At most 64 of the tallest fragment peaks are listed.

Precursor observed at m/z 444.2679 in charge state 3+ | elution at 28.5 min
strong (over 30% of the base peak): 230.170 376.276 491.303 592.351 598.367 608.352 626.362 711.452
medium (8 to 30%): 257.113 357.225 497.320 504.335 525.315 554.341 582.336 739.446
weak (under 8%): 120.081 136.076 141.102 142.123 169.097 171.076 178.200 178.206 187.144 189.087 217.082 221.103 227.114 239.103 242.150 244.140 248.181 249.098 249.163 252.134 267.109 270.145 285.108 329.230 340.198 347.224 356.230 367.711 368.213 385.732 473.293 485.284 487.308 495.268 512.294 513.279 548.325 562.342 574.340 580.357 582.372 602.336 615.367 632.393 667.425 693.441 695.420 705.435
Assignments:
m/z 376.276: y1
m/z 592.351: y3
m/z 491.303: y2
m/z 608.352: b6-H2O
m/z 626.362: b6
m/z 598.367: a6
m/z 711.452: a7
m/z 230.170: intact tag
m/z 357.225: b3
m/z 525.315: b5
m/z 497.320: a5
m/z 739.446: b7
m/z 574.340: y3-H2O
m/z 169.097: int. PA
m/z 252.134: int. PAT-H2O
m/z 340.198: b3-NH3
m/z 705.435: y4
m/z 244.140: int. SR
m/z 329.230: a3
m/z 270.145: int. PAT
m/z 473.293: y2-H2O
m/z 189.087: int. TD-CO
m/z 217.082: int. TD
m/z 141.102: int. PA-CO
Likeliest peptide: LSRPATITDK[TMT6plex] (99%)
Chemical formula: C55[13C]4H104N15[15N]O18; Calculated mass: 1329.7819 Da; Bonds covered: 6 of 9; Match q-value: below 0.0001; Neutral mass: 1329.782 Da

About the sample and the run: The biological material was derived from Mus musculus. The protease used was trypsin. Mass spectrometer Orbitrap Fusion Lumos, fragmentation HCD.